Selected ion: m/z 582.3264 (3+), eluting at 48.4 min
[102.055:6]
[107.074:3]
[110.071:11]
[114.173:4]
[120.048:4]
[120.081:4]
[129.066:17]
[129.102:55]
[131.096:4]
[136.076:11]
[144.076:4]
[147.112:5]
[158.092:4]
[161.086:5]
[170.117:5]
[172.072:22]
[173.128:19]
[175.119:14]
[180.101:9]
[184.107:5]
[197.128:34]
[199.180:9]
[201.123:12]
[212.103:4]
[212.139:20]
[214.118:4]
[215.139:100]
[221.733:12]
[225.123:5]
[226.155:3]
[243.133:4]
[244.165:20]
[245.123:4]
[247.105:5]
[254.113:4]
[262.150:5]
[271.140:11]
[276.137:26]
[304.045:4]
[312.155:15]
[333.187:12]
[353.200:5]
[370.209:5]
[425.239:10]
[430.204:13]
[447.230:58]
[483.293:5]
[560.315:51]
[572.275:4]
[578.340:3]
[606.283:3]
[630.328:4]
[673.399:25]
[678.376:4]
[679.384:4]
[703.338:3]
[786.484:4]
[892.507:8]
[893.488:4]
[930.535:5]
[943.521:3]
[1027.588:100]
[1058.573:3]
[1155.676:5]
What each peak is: 215.139 = a2 | 1027.588 = y10 | 447.230 = y4 | 560.315 = y5 | 276.137 = int(M[+15.9949]K) | 673.399 = y6 | 173.128 = int(IS-28) | 312.155 = b3-18 | 175.119 = y1 | 430.204 = y4-17 | 333.187 = y3 | 201.123 = int(IS) | 425.239 = b4-18 | 102.055 = a1 | 1155.676 = y11 | 262.150 = y2 | 225.123 = b2-18 | 930.535 = y9 | 370.209 = int(KPGS) | 243.133 = b2 | 158.092 = y1-17 | 786.484 = y7 | 572.275 = b5-18 | 245.123 = y2-17 | 226.155 = int(KP) | 578.340 = y11^2+
Proposed peptide: EISLM[+15.9949]KPGSLLINASR [99%]
PTMs: oxidation on M5
Chemical formula: C75H133N21O24S
Calculated monoisotopic mass: 1743.9553 Da
Precursor mass error: +1.2 ppm
Bond coverage: 11 of 15
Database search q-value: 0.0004
Protein: D-3-phosphoglycerate dehydrogenase (serA, P0A9T2)
Species: Escherichia coli
Neutral mass: 1743.957 Da
Stretches of unproven order: E1-I2, S3-M5, G8-S9

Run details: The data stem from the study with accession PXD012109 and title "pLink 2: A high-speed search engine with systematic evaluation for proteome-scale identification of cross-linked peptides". The analysed material came from Escherichia coli. Conditions of this sample: material: periplasmic proteins; medium: M9 medium; mixed: unlabeled and 15N-labeled cells; fraction: 7. Protease for the digest: trypsin. Spectra were acquired by HCD fragmentation; the instrument was Q Exactive.